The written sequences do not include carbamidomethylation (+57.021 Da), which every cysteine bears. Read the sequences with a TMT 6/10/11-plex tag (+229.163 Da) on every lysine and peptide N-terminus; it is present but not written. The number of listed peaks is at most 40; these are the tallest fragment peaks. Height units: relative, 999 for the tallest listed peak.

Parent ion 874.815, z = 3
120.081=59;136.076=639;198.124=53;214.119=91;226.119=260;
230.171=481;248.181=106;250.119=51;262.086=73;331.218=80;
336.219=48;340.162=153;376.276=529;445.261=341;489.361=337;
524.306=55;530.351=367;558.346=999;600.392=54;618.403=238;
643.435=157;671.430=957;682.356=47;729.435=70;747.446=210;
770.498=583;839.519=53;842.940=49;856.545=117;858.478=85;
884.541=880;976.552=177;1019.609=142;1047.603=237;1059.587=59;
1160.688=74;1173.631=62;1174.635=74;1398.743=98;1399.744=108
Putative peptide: TNLIVNYLPQNM[Oxidation]TQEELK
Match probability: 0.99
Monoisotopic mass: 2621.4140 Da; Matched intensity: 95%; Source protein: ELAV-like protein 2 (Elavl2, Q60899); Protein's organism: Mus musculus; Order not shown by the fragments: P9-M12, T13-Q14
Interpreted peaks:
- 376.276: y1
- 489.361: y2
- 618.403: y3
- 747.446: y4
- 976.552: y6
- 331.218: b1
- 445.261: b2
- 558.346: b3
- 671.430: b4
- 770.498: b5
- 884.541: b6
- 1047.603: b7
- 1160.688: b8
- 600.392: y3-H2O
- 729.435: y4-H2O
- 858.478: y5-NH3
- 1059.587: y7-CH4SO
- 1173.631: y8-CH4SO
- 1398.743: y10-CH4SO
- 530.351: a3
- 643.435: a4
- 856.545: a6
- 1019.609: a7
- 198.124: internal-PQ-CO
- 214.119: internal-VN
- 226.119: internal-PQ
- 262.086: internal-NM[Oxidation]
- 340.162: internal-PQN
- 136.076: Imm-Y
- 230.171: whole tag
- 1174.635: y8-CH4SO M+1
- 1399.744: y10-CH4SO M+1

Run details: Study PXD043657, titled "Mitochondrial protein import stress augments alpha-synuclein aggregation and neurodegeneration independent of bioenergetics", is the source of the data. The sample analysed here came from Mus musculus. Recorded for this sample: material: spinal cord, Triton X-100 insoluble fraction; extract: 0.5% Triton X-100 insoluble fraction. Digested with trypsin. Recorded on Orbitrap Fusion Lumos.